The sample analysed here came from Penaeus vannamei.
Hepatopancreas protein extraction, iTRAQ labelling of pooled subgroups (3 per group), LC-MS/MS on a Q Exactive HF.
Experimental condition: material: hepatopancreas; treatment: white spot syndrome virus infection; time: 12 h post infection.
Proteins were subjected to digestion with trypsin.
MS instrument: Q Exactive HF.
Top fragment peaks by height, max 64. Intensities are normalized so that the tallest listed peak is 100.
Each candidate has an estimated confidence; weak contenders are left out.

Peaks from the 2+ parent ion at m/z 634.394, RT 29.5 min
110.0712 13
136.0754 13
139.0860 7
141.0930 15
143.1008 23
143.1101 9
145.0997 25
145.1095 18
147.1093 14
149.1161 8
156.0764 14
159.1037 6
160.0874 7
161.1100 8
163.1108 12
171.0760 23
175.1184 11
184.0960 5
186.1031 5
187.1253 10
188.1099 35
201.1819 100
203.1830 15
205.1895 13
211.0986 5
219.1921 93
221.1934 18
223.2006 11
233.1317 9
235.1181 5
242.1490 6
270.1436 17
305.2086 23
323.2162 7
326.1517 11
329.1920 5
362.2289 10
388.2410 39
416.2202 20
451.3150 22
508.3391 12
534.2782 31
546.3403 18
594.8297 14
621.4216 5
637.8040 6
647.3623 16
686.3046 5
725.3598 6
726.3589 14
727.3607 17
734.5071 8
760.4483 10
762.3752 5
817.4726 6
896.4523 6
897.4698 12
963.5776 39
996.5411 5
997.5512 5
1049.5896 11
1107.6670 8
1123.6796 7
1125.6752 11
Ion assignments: 451.32 (y1), 508.34 (y2), 621.42 (y3), 734.51 (y4), 362.23 (b1), 534.28 (b3), 647.36 (b4), 760.45 (b5), 817.47 (b6)
Call: [iTRAQ8plex]-GGDILGK[iTRAQ8plex] [probable, 90%]
Theoretical neutral mass: 1266.7757 Da | Cleavages seen: 5 of 6 | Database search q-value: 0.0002 | From protein: Microtubule-associated protein RP/EB family member 3 (C7M84_009833, A0A3R7QM52) | Location: 131-137 | Species: Penaeus vannamei | Residues the ladder does not order: G2-D3